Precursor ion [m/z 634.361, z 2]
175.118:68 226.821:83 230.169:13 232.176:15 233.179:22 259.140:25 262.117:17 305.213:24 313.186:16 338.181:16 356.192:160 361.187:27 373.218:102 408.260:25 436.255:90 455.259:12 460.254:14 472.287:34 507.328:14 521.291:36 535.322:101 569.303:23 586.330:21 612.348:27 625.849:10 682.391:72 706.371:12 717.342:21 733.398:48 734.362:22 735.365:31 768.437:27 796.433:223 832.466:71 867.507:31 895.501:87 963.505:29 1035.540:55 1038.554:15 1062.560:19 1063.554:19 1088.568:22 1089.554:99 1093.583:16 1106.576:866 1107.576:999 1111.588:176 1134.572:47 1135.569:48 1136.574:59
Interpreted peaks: 175.118 [y1]; 259.140 [y2-17]; 305.213 [whole tag]; 356.192 [y3-17]; 361.187 [VFN internal]; 373.218 [y3]; 408.260 [a1]; 436.255 [b1]; 455.259 [y4-17]; 460.254 [VFNV internal]; 472.287 [y4]; 507.328 [a2]; 535.322 [b2]; 569.303 [y5-17]; 586.330 [y5]; 625.849 [precursor-17^2+]; 682.391 [b3]; 733.398 [y6]; 768.437 [a4]; 796.433 [b4]; 832.466 [y7]; 867.507 [a5]; 895.501 [b5]
Possible peptides:
  (+304.21)-MVFNVPTR	very strong, 99%
Formula: C51[13C]7H95N13[15N]2O14S; Share of listed intensity explained: 32%; Bond coverage: 6 of 7; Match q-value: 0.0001; Precursor neutral mass: 1266.707 Da; Order taken from the database: P6-T7

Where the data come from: Proteins were digested with trypsin. Instrument | Orbitrap Fusion Lumos.